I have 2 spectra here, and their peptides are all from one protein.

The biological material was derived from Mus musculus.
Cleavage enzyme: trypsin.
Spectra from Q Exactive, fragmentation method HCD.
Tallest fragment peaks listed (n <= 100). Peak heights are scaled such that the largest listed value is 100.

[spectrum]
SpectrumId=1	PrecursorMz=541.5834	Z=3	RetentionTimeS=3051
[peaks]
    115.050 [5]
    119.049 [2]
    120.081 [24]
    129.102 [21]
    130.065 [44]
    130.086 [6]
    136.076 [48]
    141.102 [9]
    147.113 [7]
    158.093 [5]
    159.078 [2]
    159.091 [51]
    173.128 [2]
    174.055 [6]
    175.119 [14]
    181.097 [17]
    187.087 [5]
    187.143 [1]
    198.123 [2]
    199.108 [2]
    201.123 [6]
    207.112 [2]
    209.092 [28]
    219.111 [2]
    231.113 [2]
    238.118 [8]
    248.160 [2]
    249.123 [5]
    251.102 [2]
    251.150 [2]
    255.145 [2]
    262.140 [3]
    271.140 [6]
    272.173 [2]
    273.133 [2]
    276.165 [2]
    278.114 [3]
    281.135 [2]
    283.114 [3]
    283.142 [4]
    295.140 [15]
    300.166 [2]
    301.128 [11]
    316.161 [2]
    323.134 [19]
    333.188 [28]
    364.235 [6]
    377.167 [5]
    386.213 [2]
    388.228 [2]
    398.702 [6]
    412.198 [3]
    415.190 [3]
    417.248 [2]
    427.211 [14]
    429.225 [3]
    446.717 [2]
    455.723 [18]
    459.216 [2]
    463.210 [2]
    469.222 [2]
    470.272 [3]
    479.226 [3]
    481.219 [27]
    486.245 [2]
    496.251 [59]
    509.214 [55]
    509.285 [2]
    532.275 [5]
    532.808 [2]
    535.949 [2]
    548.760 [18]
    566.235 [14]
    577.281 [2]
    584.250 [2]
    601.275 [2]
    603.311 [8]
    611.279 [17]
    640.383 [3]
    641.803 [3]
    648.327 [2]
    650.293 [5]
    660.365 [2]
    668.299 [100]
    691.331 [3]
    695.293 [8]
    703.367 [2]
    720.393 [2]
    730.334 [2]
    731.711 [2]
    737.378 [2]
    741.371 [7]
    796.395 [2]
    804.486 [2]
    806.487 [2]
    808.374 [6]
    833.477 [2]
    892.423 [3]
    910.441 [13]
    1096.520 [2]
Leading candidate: EPGGWWK(gg)GDYGTR
Certainty: 99%
Competing matches: nothing close
Fragment annotation: 115.05 (internal GG), 136.08 (imm(Y)), 158.09 (y1-NH3), 159.08 (internal GT), 159.09 (imm(W)), 175.12 (y1), 199.11 (a2), 209.09 (b2-H2O), 272.17 (internal K(gg)G-CO), 276.17 (y2), 300.17 (internal K(gg)G), 301.13 (internal GGW), 316.16 (y3-NH3), 323.13 (b4-H2O), 333.19 (y3), 415.19 (internal K(gg)GD), 429.23 (internal WK(gg)), 446.72 (y7-H2O^2), 455.72 (y7^2), 469.22 (b7-H2O^2), 479.23 (y4-NH3), 486.25 (internal WK(gg)G), 496.25 (y4), 509.21 (b5-H2O), 548.76 (y8^2), 601.28 (internal WK(gg)GD), 611.28 (y5), 641.80 (y9^2), 650.29 (y6-H2O), 668.30 (y6), 695.29 (b6-H2O), 892.42 (y7-H2O), 910.44 (y7), 1096.52 (y8)

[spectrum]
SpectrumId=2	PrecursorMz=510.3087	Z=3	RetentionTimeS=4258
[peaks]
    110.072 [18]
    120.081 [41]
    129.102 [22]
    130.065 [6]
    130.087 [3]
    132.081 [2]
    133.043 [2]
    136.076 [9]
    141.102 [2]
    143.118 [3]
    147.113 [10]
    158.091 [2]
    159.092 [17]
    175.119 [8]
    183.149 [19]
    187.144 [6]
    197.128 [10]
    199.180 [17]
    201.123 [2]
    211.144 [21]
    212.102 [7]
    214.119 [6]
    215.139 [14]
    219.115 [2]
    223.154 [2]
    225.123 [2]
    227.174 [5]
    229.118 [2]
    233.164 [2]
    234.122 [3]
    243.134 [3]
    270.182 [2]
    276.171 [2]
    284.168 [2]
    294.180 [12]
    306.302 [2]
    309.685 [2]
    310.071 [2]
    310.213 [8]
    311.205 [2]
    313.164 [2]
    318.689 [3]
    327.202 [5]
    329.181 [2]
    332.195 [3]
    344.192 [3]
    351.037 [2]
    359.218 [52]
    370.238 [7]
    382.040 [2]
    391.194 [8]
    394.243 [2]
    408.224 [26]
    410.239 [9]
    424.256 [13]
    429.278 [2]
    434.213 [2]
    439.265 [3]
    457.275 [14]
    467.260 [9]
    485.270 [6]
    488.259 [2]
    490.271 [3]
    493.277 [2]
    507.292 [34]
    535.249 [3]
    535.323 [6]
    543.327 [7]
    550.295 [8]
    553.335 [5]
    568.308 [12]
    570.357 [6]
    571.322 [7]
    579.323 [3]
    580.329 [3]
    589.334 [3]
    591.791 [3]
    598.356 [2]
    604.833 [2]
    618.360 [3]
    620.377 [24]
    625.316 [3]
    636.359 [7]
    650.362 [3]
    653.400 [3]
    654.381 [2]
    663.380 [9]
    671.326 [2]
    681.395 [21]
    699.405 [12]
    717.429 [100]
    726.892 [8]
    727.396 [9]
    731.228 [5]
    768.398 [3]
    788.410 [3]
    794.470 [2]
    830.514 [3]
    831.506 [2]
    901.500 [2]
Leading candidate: ELK(gg)TILPLVNFK
Certainty: 99%
Competing matches: nothing close
Fragment annotation: 120.08 (imm(F)), 129.10 (y1-H2O), 130.09 (y1-NH3), 147.11 (y1), 183.15 (internal LP-CO), 199.18 (internal IL-CO), 211.14 (internal LP), 214.12 (internal VN), 215.14 (a2), 225.12 (b2-H2O), 227.17 (internal IL), 243.13 (b2), 276.17 (y2-H2O), 294.18 (y2), 310.21 (internal PLV), 327.20 (internal LVN), 344.19 (internal K(gg)T), 359.22 (y6^2), 391.19 (y3-NH3), 408.22 (y3), 424.26 (internal PLVN), 457.28 (a3), 467.26 (b3-H2O), 485.27 (b3), 490.27 (y4-NH3), 507.29 (y4), 568.31 (b4-H2O), 570.36 (internal LK(gg)TI), 571.32 (internal PLVNF), 620.38 (y5), 681.40 (b5-H2O), 699.41 (b5), 717.43 (y6), 794.47 (b6-H2O), 830.51 (y7)

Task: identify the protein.
1-phosphatidylinositol 4,5-bisphosphate phosphodiesterase gamma-2 (Plcg2, Q8CIH5).

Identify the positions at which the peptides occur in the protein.
ELKTILPLVNFK (165-176), EPGGWWKGDYGTR (802-814).

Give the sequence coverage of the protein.
25 of 1265 residues covered (2%).